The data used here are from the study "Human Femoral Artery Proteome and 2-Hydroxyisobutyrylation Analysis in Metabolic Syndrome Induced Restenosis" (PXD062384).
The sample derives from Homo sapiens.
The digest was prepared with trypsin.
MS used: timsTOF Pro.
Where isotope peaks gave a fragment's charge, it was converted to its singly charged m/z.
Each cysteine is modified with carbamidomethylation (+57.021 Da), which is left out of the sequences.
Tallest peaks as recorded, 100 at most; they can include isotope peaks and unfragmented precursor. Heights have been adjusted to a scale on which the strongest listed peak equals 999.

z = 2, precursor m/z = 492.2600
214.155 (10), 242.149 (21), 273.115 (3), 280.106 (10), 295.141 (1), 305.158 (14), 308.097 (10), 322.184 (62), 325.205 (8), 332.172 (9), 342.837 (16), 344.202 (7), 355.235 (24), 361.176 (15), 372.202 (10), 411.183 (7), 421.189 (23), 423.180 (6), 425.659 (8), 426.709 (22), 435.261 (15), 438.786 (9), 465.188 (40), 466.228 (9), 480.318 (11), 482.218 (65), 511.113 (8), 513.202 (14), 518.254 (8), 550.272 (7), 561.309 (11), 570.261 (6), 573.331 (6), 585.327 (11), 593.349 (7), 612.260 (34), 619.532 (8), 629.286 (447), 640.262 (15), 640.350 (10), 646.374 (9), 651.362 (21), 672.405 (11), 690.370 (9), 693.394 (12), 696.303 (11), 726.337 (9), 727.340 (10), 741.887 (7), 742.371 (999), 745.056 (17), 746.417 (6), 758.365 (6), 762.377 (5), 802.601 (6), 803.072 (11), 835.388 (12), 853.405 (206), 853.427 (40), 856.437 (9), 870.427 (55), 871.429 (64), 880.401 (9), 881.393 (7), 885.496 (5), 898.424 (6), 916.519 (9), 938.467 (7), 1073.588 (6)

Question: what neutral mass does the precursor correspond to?
Applying (m/z − 1.00728) × 2 yields 982.505 Da.

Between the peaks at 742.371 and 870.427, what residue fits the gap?
gap=128.056; residue=glutamine (Q); residue mass=128.059

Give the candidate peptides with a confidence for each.
LQLFCFR
Confidence: 99%

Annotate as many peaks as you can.
a_2 = 214.155, b_2 = 242.149, y_2-NH3 = 305.158, y_2 = 322.184, b_3 = 355.235, LFC internal = 421.189, y_3-NH3 = 465.188, y_3 = 482.218, y_4-NH3 = 612.260, y_4 = 629.286, y_5 = 742.371, y_6-NH3 = 853.405, y_6 = 870.427